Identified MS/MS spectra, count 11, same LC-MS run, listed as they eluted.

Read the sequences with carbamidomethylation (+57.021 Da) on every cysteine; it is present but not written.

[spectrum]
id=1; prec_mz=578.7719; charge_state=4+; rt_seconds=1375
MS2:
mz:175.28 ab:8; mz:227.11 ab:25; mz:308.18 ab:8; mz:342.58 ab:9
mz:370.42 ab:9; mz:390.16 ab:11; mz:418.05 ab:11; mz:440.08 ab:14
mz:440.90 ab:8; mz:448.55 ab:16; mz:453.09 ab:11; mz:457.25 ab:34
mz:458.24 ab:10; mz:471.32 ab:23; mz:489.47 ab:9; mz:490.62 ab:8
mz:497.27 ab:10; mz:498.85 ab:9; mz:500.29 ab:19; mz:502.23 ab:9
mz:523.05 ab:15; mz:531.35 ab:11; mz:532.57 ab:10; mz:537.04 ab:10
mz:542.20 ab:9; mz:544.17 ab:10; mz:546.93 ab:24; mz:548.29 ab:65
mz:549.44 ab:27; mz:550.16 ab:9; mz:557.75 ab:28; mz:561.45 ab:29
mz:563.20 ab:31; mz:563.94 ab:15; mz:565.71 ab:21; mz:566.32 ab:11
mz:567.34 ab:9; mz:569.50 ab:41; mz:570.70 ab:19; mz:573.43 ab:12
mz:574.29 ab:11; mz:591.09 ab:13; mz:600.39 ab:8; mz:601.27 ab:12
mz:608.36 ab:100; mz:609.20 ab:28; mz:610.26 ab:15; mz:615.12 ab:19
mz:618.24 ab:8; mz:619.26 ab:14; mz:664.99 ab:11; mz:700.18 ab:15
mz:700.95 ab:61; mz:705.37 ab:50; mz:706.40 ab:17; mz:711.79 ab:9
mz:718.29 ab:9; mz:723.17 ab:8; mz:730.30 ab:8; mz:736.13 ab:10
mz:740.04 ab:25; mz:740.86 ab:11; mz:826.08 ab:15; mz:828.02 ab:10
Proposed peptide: RSQVHPEYSEGEAHSEVSQR
Confidence: 99%
Fragment annotation: 608.36 = b5 | 705.37 = y6 or b6 | 457.25 = y8^2+ | 609.20 = b5 M+1 | 740.04 = y13^2+ | 471.32 = b4 | 390.16 = y3 | 736.13 = b13^2+ | 489.47 = y4 | 175.28 = y1 | 618.24 = y5

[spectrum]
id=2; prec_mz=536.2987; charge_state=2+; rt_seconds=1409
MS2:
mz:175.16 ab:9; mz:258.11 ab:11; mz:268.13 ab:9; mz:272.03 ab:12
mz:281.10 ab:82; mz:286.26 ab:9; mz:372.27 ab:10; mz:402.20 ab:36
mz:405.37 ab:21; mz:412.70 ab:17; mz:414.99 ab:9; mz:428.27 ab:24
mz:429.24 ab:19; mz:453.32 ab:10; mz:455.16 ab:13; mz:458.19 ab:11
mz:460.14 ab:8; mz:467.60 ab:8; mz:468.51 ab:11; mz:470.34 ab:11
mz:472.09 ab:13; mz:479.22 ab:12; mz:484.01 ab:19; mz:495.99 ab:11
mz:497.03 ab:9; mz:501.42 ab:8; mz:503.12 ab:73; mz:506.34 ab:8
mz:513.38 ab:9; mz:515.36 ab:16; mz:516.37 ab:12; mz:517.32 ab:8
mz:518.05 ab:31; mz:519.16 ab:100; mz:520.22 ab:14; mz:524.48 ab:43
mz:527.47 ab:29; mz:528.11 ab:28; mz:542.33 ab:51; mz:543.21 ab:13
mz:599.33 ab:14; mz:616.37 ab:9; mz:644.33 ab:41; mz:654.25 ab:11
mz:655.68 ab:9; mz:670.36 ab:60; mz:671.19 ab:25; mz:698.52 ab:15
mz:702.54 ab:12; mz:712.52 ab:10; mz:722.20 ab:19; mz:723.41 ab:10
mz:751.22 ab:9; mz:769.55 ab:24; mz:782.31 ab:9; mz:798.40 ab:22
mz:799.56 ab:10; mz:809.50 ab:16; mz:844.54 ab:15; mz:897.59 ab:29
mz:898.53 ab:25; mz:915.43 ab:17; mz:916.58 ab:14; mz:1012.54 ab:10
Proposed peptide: RAAELEVQR
Confidence: 99%
Fragment annotation: 281.10 = b3-18 | 670.36 = b6 | 644.33 = y5 | 402.20 = y3 | 527.47 = precursor-18^2+ | 897.59 = b8 | 671.19 = b6 M+1 | 428.27 = b4 | 769.55 = b7 | 915.43 = y8 | 844.54 = y7 | 175.16 = y1

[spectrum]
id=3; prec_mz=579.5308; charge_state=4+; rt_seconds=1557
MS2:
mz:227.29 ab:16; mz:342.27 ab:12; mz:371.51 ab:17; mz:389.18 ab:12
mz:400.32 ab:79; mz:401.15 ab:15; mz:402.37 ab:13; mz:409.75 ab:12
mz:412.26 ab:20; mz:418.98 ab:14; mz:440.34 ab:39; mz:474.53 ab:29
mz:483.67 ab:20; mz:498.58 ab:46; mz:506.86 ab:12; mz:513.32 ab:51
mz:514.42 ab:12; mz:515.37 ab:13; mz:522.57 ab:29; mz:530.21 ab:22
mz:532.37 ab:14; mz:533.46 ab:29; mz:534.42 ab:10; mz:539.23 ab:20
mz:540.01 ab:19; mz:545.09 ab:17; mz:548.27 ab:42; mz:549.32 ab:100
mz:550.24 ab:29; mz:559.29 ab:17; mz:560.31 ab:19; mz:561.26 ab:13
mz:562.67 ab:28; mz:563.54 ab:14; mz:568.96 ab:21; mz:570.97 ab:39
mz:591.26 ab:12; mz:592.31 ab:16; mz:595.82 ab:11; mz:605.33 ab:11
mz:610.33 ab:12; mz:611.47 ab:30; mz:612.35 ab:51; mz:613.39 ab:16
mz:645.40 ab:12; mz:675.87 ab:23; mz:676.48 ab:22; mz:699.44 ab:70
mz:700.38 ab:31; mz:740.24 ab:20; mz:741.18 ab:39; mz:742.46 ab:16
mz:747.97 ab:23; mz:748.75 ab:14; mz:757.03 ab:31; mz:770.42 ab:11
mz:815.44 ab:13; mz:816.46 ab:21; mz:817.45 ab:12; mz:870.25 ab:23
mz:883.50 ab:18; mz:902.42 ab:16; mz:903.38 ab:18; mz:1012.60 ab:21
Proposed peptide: RSPVHPESSEDEEHSVIPQR
Confidence: 99%
Fragment annotation: 549.32 = a5 | 400.32 = y3 | 699.44 = y6 | 612.35 = y5 | 513.32 = y4 | 548.27 = y14^3+ or y9^2+ | 440.34 = b4 | 757.03 = y13^2+ | 700.38 = y6 M+1 | 611.47 = b11^2+ | 675.87 = b12^2+ | 870.25 = y15^2+ | 412.26 = a4 | 740.24 = b13^2+ | 560.31 = b5-17 | 559.29 = b5-18 | 613.39 = y5 M+1 | 401.15 = y3 M+1 | 418.98 = y7^2+ | 514.42 = y4 M+1 | 605.33 = y10^2+

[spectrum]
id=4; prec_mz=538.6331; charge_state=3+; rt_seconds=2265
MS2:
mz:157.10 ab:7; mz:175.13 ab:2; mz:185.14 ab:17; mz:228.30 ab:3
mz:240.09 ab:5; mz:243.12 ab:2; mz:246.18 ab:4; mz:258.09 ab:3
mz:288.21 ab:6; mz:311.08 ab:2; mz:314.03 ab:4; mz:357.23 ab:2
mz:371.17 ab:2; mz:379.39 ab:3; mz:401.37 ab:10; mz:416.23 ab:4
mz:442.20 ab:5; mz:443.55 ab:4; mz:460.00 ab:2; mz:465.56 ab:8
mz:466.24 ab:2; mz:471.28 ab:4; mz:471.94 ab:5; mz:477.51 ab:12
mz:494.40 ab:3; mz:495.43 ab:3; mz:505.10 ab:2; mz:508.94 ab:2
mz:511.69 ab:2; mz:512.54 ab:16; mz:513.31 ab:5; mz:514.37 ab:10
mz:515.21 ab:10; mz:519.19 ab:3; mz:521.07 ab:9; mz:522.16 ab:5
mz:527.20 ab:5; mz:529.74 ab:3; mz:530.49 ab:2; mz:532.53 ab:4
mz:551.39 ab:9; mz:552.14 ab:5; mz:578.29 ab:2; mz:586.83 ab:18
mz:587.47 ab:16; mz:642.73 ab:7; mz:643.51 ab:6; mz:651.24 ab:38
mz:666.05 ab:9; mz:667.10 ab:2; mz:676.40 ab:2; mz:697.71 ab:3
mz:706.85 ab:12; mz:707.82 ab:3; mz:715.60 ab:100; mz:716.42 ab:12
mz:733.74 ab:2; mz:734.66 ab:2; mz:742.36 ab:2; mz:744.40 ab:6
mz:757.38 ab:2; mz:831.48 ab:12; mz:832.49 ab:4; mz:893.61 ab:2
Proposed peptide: ALEQANTELEVKIR
Confidence: 99%
Fragment annotation: 715.60 = y12^2+ | 651.24 = y11^2+ | 586.83 = y10^2+ | 185.14 = b2 | 706.85 = y12-17^2+ or y12-18^2+ | 551.39 = y9^2+ | 288.21 = y2 | 442.20 = b4 | 416.23 = y3 | 494.40 = y8^2+ | 757.38 = y6 | 175.13 = y1

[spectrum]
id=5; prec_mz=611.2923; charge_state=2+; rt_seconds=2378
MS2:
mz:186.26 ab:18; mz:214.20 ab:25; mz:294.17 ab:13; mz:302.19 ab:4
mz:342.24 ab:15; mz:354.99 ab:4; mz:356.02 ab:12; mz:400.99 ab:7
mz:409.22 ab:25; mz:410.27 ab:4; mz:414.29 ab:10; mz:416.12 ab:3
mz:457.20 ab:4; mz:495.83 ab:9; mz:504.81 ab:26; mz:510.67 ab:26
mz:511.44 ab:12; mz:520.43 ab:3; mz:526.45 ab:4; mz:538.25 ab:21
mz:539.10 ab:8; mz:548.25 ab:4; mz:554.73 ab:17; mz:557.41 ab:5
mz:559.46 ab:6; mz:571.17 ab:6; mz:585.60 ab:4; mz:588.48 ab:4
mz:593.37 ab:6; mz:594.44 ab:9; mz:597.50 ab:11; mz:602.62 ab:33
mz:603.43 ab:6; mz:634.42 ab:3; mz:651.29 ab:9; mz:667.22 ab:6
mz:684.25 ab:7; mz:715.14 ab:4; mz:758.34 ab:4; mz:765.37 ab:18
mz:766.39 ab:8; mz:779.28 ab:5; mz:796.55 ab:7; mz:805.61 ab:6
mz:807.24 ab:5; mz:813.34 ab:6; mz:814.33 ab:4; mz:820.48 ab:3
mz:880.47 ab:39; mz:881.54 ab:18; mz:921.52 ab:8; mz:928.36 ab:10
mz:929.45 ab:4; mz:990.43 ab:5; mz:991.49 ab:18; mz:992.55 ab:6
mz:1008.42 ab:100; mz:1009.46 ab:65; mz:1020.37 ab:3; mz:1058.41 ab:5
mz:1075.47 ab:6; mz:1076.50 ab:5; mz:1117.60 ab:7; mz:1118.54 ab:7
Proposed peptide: NVQDNLEDFK
Confidence: 99%
Fragment annotation: 1008.42 = y8 | 1009.46 = y8 M+1 | 880.47 = y7 | 602.62 = precursor-18^2+ | 504.81 = y8^2+ | 409.22 = y3 | 214.20 = b2 | 538.25 = y4 | 881.54 = y7 M+1 | 186.26 = a2 | 991.49 = y8-17 | 765.37 = y6 | 554.73 = y9^2+ | 342.24 = b3 | 294.17 = y2 | 928.36 = b8 | 495.83 = y8-18^2+ | 651.29 = y5 | 539.10 = y4 M+1 | 766.39 = y6 M+1 | 684.25 = b6 | 667.22 = b6-17 | 1075.47 = b9 | 992.55 = y8-17 M+1 | 571.17 = b5 | 813.34 = b7 | 990.43 = y8-18 | 1058.41 = b9-17 | 1076.50 = b9 M+1 | 457.20 = b4 | 929.45 = b8 M+1 | 410.27 = y3 M+1

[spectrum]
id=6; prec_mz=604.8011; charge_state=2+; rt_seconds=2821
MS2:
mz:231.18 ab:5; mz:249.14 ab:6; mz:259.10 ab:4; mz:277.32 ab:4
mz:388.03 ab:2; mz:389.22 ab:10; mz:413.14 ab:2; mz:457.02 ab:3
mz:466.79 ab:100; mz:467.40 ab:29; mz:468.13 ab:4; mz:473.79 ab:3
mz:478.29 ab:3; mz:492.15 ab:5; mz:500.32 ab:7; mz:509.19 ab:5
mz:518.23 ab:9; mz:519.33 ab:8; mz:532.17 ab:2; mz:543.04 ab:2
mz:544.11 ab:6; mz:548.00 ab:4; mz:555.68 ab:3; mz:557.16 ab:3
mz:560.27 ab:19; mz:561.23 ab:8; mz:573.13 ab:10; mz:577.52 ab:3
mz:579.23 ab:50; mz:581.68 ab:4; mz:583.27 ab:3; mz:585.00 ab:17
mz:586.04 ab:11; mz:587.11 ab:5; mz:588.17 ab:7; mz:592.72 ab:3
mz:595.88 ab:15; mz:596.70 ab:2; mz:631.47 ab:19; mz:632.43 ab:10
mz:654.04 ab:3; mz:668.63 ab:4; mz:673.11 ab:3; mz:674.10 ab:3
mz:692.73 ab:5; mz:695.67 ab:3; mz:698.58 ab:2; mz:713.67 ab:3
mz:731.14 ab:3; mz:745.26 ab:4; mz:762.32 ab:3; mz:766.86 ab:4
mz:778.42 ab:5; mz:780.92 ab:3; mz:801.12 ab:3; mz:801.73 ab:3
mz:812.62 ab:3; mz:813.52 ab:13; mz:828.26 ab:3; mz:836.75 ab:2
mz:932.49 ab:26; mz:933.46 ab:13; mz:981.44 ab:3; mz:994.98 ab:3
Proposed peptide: EFPGFLENQK
Confidence: 90%
Could also be: M[Oxidation]ESNTIQLTR 5%
Fragment annotation (top candidate): 466.79 = y8^2+ | 932.49 = y8 | 560.27 = b5-18 | 631.47 = y5 | 595.88 = precursor-18^2+ | 933.46 = y8 M+1 | 389.22 = y3 | 632.43 = y5 M+1 | 518.23 = y4 | 561.23 = b5-18 M+1 | 500.32 = y4-18 | 249.14 = a2 | 778.42 = y6 | 259.10 = b2-18 | 413.14 = b4-18

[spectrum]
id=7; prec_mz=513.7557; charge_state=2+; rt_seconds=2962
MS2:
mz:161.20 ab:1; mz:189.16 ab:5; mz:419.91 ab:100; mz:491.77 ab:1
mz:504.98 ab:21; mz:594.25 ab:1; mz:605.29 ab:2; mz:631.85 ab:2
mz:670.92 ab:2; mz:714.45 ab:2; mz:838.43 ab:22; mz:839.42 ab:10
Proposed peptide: STPFFNWK
Confidence: 90%
Fragment annotation: 419.91 = y6^2+ | 838.43 = y6 | 504.98 = precursor-18^2+ | 839.42 = y6 M+1 | 189.16 = b2

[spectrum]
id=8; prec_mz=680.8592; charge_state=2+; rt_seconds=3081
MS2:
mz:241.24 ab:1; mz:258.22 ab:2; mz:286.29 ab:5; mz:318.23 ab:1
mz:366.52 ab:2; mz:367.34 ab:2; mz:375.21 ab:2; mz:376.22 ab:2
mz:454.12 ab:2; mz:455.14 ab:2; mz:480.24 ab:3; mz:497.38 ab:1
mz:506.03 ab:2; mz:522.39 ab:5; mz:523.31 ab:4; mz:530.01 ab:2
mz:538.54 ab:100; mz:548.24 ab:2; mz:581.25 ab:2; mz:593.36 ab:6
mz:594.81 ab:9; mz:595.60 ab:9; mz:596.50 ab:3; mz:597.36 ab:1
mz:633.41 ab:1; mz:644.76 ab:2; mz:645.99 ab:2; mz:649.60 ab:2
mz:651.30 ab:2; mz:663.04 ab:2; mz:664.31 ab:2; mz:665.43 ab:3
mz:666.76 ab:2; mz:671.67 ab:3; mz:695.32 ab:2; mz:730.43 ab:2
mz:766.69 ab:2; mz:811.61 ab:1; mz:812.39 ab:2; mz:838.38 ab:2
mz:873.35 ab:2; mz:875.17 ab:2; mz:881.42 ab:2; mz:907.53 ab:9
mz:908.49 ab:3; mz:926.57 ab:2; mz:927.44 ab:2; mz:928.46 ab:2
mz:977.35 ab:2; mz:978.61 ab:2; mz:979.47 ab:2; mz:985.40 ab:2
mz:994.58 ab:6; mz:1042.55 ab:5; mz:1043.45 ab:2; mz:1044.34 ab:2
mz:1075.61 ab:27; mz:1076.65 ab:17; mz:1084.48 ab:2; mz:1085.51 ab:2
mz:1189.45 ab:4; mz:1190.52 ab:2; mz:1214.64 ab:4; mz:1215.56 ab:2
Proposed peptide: DGLPAGQELLGYK
Confidence: 99%
Fragment annotation: 538.54 = y10^2+ | 1075.61 = y10 | 1076.65 = y10 M+1 | 907.53 = y8 | 594.81 = y11^2+ | 593.36 = y5 | 994.58 = b10 | 286.29 = b3 | 1214.64 = b12 | 908.49 = y8 M+1 | 480.24 = y4 | 258.22 = a3 | 1215.56 = b12 M+1 | 881.42 = b9

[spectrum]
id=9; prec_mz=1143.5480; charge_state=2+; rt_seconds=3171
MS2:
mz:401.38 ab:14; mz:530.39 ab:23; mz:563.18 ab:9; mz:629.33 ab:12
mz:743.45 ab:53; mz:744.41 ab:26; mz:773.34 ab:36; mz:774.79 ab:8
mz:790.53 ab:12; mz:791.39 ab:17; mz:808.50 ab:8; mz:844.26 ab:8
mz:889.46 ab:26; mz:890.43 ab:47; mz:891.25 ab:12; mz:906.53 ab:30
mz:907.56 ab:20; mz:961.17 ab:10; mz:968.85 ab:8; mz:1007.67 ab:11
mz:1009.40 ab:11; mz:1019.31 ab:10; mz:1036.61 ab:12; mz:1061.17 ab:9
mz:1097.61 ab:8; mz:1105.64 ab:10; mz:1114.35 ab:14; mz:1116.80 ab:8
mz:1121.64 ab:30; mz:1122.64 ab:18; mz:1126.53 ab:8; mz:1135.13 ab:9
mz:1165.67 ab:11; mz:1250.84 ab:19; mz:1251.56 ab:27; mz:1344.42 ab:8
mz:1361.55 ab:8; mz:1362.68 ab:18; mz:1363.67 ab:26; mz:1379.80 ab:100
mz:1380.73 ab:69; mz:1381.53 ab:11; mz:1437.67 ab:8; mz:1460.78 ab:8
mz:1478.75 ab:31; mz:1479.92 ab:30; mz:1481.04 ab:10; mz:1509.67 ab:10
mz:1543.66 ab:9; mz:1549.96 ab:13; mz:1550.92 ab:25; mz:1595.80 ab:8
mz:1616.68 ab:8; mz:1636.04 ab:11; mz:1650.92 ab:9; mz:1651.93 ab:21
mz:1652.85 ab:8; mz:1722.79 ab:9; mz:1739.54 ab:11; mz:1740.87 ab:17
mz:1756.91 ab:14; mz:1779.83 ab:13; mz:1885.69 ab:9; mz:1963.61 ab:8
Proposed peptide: QNTYETAVEENTYNVEILR
Confidence: 99%
Fragment annotation: 1379.80 = y11 | 743.45 = y6 | 890.43 = b8-17 or y15^2+ | 1478.75 = y12 | 1121.64 = y9 | 1479.92 = y12 M+1 | 906.53 = y7 | 889.46 = b8-18 | 1363.67 = b12-17 | 744.41 = y6 M+1 | 530.39 = y4 | 1250.84 = y10 | 1122.64 = y9 M+1 | 1362.68 = b12-18 or y11-17 | 791.39 = b7-17 | 1756.91 = b15 | 401.38 = y3 | 1779.83 = y15 | 1549.96 = y13 | 790.53 = b7-18 | 1036.61 = b9 | 629.33 = y5 | 1165.67 = b10 | 1007.67 = y8 | 1650.92 = y14 | 1885.69 = b16 | 1543.66 = b13 | 1460.78 = y12-18 | 1361.55 = y11-18 | 808.50 = b7

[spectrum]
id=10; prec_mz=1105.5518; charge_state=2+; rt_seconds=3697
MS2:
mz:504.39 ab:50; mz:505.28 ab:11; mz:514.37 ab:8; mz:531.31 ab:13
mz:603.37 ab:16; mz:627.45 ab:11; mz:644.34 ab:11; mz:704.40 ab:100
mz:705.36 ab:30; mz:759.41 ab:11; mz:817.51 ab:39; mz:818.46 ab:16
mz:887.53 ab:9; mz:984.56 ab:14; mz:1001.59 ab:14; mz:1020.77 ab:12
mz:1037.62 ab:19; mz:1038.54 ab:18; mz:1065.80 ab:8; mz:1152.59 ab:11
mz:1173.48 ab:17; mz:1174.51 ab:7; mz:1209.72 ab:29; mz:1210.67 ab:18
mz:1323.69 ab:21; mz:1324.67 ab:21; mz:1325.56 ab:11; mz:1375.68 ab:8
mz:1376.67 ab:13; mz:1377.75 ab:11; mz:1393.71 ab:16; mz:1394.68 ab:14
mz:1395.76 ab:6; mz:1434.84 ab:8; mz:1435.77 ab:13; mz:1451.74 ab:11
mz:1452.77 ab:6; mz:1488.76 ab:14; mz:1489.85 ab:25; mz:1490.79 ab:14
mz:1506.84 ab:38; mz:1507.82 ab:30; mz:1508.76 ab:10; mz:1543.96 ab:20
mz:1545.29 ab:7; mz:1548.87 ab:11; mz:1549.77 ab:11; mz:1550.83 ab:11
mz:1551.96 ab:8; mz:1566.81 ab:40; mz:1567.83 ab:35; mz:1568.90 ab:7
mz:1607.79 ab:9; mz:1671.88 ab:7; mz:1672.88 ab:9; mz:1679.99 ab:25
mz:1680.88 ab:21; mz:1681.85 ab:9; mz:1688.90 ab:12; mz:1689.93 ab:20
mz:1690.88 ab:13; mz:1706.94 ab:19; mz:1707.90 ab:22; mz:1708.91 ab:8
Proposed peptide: AVFNVLDQNGDGYITVDELK
Confidence: 99%
Fragment annotation: 704.40 = y6 | 504.39 = y4 | 1566.81 = y14 | 817.51 = y7 | 1506.84 = b14 | 1567.83 = y14 M+1 | 705.36 = y6 M+1 | 1507.82 = b14 M+1 | 1209.72 = y11 | 1489.85 = b14-17 | 1679.99 = y15 | 1707.90 = b16 M+1 | 1323.69 = y12 | 1324.67 = y12 M+1 | 1680.88 = y15 M+1 | 1689.93 = b16-17 | 1706.94 = b16 | 1037.62 = y9 | 1210.67 = y11 M+1 | 1173.48 = b11 | 603.37 = y5 | 818.46 = y7 M+1 | 1393.71 = b13 | 1394.68 = b13 M+1 | 1488.76 = b14-18 | 1001.59 = b9 | 984.56 = b9-17 | 1490.79 = b14-17 M+1 | 1690.88 = b16-17 M+1 | 531.31 = b5 | 1376.67 = b13-17 | 1020.77 = y18^2+ | 1688.90 = b16-18 | 644.34 = b6 | 1451.74 = y13 | 1152.59 = y10 | 759.41 = b7 | 627.45 = b6-17 | 1377.75 = b13-17 M+1 | 505.28 = y4 M+1 | 1607.79 = b15 | 887.53 = b8 | 514.37 = b5-17 | 1375.68 = b13-18 | 1174.51 = b11 M+1 | 1452.77 = y13 M+1

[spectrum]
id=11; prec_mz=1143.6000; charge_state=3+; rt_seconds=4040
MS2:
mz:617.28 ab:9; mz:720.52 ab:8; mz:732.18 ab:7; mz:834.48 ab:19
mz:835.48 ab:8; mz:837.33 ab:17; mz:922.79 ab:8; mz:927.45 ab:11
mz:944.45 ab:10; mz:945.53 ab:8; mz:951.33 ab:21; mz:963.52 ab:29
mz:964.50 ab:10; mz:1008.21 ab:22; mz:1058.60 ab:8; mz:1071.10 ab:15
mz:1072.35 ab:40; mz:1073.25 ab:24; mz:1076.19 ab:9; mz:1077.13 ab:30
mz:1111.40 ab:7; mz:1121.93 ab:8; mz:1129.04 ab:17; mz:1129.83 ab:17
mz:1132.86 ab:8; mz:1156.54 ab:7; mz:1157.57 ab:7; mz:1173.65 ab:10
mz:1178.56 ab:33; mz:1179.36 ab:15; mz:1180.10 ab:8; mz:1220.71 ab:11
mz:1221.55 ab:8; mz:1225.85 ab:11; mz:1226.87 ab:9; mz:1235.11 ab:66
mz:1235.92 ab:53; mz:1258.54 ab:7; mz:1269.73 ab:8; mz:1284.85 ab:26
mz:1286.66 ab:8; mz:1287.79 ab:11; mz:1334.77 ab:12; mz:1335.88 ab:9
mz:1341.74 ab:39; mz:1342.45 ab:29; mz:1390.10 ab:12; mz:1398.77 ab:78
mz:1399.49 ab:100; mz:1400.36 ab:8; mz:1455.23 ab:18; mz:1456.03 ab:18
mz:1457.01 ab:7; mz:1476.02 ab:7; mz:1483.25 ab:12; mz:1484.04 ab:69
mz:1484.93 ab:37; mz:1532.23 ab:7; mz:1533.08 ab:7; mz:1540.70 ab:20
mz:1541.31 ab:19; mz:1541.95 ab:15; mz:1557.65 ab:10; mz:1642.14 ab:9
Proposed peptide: SDFNGLNNVLVIELGGNPLKNSGIENGAFQGLK
Confidence: 99%
Fragment annotation: 1235.11 = y24^2+ | 1072.35 = y21^2+ | 1178.56 = y23^2+ | 963.52 = y9 | 951.33 = y19^2+ | 1540.70 = y30^2+ | 834.48 = y8 | 1455.23 = y28^2+ | 837.33 = y16^2+ | 1129.04 = y22^2+ | 1334.77 = y13 | 1483.25 = y29^2+ | 1220.71 = y12 | 927.45 = b18^2+ | 964.50 = y9 M+1 | 944.45 = b9-17 | 1173.65 = b11 | 617.28 = b6-17 | 1642.14 = b32^2+ | 1335.88 = y13 M+1 | 1269.73 = b12-17 | 1286.66 = b12 | 1058.60 = y10-18 | 1221.55 = y12 M+1 | 922.79 = y18^2+ | 720.52 = y7 | 835.48 = y8 M+1 | 1156.54 = b11-17 | 732.18 = y14^2+

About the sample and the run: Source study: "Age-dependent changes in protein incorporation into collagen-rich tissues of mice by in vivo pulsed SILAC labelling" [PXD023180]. Species of origin: Mus musculus. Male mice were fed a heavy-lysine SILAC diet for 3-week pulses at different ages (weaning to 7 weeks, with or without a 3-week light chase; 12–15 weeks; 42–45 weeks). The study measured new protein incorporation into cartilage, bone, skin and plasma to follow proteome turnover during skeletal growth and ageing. The proteins underwent trypsin digestion. Fragmentation type: CID. The fragment scans are low resolution (about ±0.5 m/z).